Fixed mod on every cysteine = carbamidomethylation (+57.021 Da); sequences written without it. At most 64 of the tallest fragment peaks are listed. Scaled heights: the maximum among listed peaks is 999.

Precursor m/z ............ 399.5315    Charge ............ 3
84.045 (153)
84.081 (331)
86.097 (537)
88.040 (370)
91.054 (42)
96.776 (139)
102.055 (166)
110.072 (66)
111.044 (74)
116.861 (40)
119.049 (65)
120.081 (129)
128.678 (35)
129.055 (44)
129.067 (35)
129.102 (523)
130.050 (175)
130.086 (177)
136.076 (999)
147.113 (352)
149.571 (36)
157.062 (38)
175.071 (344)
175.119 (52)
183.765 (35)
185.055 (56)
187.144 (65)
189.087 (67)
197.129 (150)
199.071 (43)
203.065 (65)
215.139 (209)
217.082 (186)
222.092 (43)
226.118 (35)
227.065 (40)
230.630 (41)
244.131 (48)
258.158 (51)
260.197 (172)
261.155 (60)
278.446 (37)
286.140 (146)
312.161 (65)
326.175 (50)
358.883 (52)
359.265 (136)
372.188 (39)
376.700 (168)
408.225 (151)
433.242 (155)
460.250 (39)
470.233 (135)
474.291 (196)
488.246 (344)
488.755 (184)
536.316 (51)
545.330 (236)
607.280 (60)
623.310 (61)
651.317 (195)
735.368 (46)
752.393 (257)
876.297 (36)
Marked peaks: [(147.113, "y1"), (261.155, "y2"), (408.225, "y3"), (536.316, "y4"), (326.175, "y5++"), (752.393, "y6"), (376.700, "y6++"), (433.242, "y7++"), (203.065, "b2"), (129.102, "y1-H2O"), (130.086, "y1-NH3"), (244.131, "y2-NH3"), (735.368, "y6-NH3"), (488.755, "y8-H2O++"), (185.055, "b2-H2O"), (88.040, "a1"), (175.071, "a2"), (84.045, "immonium E-H2O"), (84.081, "immonium K-NH3"), (86.097, "immonium L/I"), (102.055, "immonium E"), (120.081, "immonium F")]
Potential peptides:
- DSELTDKFNK (confident, 99%)
Modified residues: none | Elemental formula: C51H81N13O20 | Precursor error: +0.5 ppm | Matched intensity: 48% | Bonds covered: 8 of 9 | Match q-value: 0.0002 | From protein: Arginine-binding extracellular protein ArtP (artP, P54535) | Taxon: Bacillus subtilis | Precursor neutral mass: 1195.573 Da | Stretches of unproven order: D1-S2

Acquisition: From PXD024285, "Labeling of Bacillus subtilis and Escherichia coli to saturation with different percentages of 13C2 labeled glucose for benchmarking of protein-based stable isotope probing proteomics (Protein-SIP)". Organisms in this study: Escherichia coli and Bacillus subtilis subsp. subtilis 6051-HGW. Sample conditions: strain: ATCC 6051; material: cells; medium: Bacillus minimal medium with glucose; treatment: glucose-2-13C labeling; dose: 0% 13C2 glucose (natural abundance). Digestion enzyme: trypsin. Fragment spectra were generated by HCD and measured on Q Exactive Plus.